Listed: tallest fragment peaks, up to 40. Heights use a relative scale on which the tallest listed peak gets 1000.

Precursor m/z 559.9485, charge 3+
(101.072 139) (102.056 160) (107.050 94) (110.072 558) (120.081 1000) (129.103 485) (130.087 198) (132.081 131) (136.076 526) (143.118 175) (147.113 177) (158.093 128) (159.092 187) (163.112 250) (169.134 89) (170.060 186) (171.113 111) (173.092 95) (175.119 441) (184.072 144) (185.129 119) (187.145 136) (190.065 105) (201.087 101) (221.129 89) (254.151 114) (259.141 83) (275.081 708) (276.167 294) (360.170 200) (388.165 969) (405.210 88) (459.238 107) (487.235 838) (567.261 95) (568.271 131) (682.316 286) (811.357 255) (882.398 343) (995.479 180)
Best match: (cam)-C(cam)GLVPVLAENYETR
Probability correct: 0.75
Observed mass: 1676.824 Da
Annotation: 388.165 b3, 487.235 b4, 275.081 b2, 136.076 imm(Y), 175.119 y1, 882.398 y7, 276.167 y2, 682.316 y5, 811.357 y6, 360.170 a3, 995.479 y8, 143.118 int. GL-CO, 102.056 imm(E), 568.271 y4, 158.093 y1-NH3, 185.129 int. LA, 171.113 int. GL, 459.238 a4, 190.065 a1, 201.087 int. AE, 173.092 int. AE-CO, 405.210 y3, 259.141 y2-NH3

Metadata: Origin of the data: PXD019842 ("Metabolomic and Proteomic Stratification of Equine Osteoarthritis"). organism=Equus caballus. Experimental condition: material: synovial fluid; extract: native (no depletion). The digesting enzyme was trypsin. MS/MS acquired on Q Exactive.